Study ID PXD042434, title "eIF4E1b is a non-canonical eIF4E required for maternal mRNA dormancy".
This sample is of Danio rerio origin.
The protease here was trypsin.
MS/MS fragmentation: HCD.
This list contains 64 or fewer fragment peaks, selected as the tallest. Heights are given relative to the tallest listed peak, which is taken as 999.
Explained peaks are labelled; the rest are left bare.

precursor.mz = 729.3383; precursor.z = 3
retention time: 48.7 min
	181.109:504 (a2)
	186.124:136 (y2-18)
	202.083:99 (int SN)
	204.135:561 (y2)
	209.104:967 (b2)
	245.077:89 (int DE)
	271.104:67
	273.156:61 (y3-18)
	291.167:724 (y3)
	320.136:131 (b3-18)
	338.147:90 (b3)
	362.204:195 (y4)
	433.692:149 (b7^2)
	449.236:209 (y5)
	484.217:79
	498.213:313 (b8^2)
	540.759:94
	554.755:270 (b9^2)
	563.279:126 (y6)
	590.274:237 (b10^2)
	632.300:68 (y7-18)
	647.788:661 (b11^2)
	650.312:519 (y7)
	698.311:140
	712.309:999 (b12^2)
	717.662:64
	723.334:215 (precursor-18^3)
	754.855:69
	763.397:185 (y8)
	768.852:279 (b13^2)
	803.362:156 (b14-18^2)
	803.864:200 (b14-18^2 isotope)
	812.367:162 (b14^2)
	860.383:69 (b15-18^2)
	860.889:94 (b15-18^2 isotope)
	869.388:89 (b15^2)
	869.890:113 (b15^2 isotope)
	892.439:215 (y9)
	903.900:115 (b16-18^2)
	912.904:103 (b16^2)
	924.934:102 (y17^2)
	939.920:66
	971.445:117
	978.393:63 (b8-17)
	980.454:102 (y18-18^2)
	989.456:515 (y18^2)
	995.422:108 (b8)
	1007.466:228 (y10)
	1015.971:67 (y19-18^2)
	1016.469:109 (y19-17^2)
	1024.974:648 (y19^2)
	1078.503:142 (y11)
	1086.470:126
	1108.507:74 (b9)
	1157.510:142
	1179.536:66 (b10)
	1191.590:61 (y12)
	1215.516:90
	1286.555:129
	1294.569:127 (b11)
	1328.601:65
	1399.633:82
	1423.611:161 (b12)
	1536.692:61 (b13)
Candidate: HAEQERDELADEISNSASGK
Estimated confidence: almost certain, 99%
Monoisotopic mass: 2184.9883 Da | Explained intensity: 90% | Bonds covered: 15 of 19 | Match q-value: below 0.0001 | Protein: Myosin-10 isoform X1 (myh10, A0A8M3BA62) | Position in protein: 1746-1765 | Organism: Danio rerio | Measured neutral mass: 2184.993 Da